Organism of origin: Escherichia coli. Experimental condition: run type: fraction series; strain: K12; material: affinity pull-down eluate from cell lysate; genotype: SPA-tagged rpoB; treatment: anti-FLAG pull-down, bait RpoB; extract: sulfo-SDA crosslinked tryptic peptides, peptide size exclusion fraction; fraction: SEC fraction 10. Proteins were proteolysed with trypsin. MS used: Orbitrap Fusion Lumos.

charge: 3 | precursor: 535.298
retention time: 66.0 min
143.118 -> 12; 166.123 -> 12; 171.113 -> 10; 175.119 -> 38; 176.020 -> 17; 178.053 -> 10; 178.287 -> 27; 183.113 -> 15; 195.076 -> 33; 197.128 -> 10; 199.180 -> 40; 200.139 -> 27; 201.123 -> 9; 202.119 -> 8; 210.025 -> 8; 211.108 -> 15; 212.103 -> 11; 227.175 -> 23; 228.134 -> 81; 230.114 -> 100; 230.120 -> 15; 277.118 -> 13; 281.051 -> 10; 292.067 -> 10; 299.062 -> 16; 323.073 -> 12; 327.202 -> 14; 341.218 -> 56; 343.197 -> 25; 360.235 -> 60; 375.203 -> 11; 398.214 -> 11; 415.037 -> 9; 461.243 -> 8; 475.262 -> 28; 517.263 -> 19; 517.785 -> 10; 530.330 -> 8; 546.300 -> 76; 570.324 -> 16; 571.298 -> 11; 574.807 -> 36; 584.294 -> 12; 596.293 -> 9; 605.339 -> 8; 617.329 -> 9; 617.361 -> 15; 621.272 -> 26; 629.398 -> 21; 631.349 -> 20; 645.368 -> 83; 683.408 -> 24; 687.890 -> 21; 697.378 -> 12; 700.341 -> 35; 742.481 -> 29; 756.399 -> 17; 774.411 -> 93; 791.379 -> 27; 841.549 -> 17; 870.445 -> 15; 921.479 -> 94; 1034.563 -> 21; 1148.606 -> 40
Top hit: TQLINLFEVADGKR (prob. 0.99)
Modified residues: none | Monoisotopic mass: 1602.8730 Da | Explained intensity: 68% | Cleavages seen: 11 of 13 | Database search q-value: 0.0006 | Protein: Probable GTP-binding protein EngB (engB, Q8X8H0) | Location: 62-75 | Order not fixed by the main ion series: T1-Q2, G12-K13
Peak labels: 175.119 is y(1) +R, 360.235 is y(3) +GK, 475.262 is y(4) +D, 546.300 is y(5) +A, 645.368 is y(6) +V, 774.411 is y(7) +E, 921.479 is y(8) +F, 461.243 is y(8)++, 1034.563 is y(9) +L, 517.785 is y(9)++, 1148.606 is y(10) +N, 574.807 is y(10)++, 631.349 is y(11)++ +I, 687.890 is y(12)++ +L, 230.114 is b(2) +TQ, 343.197 is b(3) +L, 570.324 is b(5) +IN, 683.408 is b(6) +L, 756.399 is y(7)-H2O, 212.103 is b(2)-H2O, 202.119 is a(2), 143.118 is int. VA-CO, 171.113 is int. VA, 199.180 is int. LI-CO, 200.139 is int. IN-CO, 227.175 is int. LI, 228.134 is int. IN, 277.118 is int. FE, 341.218 is int. LIN, 375.203 is int. NLF